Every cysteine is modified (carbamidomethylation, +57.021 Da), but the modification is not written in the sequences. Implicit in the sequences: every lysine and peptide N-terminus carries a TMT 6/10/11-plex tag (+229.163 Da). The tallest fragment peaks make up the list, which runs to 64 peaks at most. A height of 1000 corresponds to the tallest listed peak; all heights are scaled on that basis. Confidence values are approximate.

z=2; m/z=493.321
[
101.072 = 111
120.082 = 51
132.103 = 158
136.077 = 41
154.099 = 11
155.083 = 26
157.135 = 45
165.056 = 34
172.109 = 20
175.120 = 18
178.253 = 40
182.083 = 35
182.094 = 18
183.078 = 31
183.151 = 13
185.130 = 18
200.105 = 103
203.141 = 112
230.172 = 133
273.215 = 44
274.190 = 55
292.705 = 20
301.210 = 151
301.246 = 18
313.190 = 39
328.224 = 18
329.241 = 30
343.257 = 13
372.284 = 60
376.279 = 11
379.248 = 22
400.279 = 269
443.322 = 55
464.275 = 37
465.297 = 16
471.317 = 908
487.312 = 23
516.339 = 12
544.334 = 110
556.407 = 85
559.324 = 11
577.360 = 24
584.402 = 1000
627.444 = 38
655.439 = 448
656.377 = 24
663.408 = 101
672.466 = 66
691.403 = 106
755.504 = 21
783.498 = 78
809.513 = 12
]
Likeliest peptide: AVALAQAL - 0.99
Share of listed intensity explained: 78% | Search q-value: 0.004 | Species: Desulfitobacterium hafniense | Residues whose order the peaks leave open: none
Annotated peaks:
101.07: imm(Q)
132.10: y1+
172.11: int AQ-CO
185.13: y2-H2O+
200.11: int AQ
203.14: y2+
230.17: cleaved tag
273.22: a1+
301.21: b1+
313.19: y3-H2O+
372.28: a2+
400.28: b2+
443.32: a3+
471.32: b3+
556.41: a4+
584.40: b4+
627.44: a5+
655.44: b5+
755.50: a6+
783.50: b6+

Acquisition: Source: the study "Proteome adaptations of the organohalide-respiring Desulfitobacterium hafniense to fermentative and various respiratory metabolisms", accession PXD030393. The sample was obtained from Desulfitobacterium hafniense DCB-2. Experimental condition: strain: DCB-2; material: cells; extract: OFF-Gel peptide fraction; fraction: 06. The proteins underwent trypsin digestion. The instrument in this experiment was Orbitrap Fusion Lumos; ions were fragmented by HCD.